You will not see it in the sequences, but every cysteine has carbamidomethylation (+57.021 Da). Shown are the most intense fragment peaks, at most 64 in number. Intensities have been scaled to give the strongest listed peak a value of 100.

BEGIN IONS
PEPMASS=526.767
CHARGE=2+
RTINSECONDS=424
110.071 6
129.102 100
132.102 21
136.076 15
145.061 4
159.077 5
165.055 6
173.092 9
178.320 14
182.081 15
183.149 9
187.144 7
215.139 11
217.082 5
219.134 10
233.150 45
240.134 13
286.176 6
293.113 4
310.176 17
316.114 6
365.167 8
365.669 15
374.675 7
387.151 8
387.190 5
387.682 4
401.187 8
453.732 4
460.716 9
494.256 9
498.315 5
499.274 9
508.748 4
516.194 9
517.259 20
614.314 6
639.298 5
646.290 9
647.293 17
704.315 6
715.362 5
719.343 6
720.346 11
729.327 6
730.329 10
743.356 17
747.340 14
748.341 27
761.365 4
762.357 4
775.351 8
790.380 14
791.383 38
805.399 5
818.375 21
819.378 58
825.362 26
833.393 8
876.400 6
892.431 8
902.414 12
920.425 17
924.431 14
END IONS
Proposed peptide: KVADEAEKY
Confidence in the match: very likely
Modifications: none
Intensity explained: 14%
Bond coverage: 6 of 8
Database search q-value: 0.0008
Precursor neutral mass: 1051.519 Da
Order taken from the database: A3-D4, E5-A6
Assignments: Imm-Y (136.08), y1 (182.08), y2 (310.18), b6 (614.31), y5 (639.30), a7 (715.36), b7 (743.36), y7 (825.36), y8 (924.43)

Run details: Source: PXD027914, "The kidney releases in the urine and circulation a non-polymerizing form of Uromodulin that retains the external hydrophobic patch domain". This one is from Homo sapiens. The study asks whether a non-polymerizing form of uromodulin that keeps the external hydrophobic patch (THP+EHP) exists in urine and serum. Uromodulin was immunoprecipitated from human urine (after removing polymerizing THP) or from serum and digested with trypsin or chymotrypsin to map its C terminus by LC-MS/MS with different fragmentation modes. Proteins were subjected to digestion with chymotrypsin. Method used for fragmentation: HCD.